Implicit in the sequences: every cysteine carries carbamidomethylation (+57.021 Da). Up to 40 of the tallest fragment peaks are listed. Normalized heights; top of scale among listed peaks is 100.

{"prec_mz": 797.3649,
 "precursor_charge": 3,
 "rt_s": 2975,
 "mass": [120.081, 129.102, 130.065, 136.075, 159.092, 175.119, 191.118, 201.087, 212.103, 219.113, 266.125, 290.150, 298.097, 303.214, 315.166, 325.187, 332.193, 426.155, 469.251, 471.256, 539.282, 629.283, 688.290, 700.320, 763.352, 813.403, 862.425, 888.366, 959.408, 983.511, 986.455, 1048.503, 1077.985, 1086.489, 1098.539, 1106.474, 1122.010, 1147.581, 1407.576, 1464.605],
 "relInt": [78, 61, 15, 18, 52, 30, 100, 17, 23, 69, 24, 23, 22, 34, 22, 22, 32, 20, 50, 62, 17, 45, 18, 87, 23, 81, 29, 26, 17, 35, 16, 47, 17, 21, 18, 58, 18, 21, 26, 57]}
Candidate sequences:
1. FAAEEARESDWDGIIACHQGK, 99%
Mods: only the fixed ones | Monoisotopic mass: 2389.0757 Da | Precursor mass error: -1.2 ppm | Source protein: WD repeat-containing protein 36 (WDR36, Q8NI36) | Species: Homo sapiens | Neutral mass: 2389.073 Da | Residues the ladder does not order: E5-D10, Q19-K21
Matched peaks: 120.081 [Imm-F] | 129.102 [y1-H2O] | 159.092 [Imm-W] | 191.118 [a2] | 201.087 [internal-AE] | 219.113 [b2] | 266.125 [internal-HQ] | 290.150 [b3] | 298.097 [internal-CH] | 315.166 [y3-NH3] | 332.193 [y3] | 426.155 [internal-CHQ] | 469.251 [y4] | 629.283 [y5] | 700.320 [y6] | 813.403 [y7] | 983.511 [y9] | 986.455 [y17^2] | 1077.985 [y19-NH3^2] | 1086.489 [y19^2] | 1098.539 [y10] | 1106.474 [b10] | 1122.010 [y20^2] | 1407.576 [b12] | 1464.605 [b13]

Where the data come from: Taxon: Homo sapiens. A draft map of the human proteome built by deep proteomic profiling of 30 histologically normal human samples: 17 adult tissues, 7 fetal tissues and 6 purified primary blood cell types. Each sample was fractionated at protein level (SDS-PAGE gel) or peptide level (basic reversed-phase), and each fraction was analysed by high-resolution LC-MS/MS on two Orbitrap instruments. Sample details: clinical group: histologically normal; time: fetal; material: ovary; extract: basic reversed-phase peptide fractionation; method: basic reversed-phase fractionation, LTQ Orbitrap Elite; fraction: 06. Cleaved with trypsin. Fragmentation was done with HCD.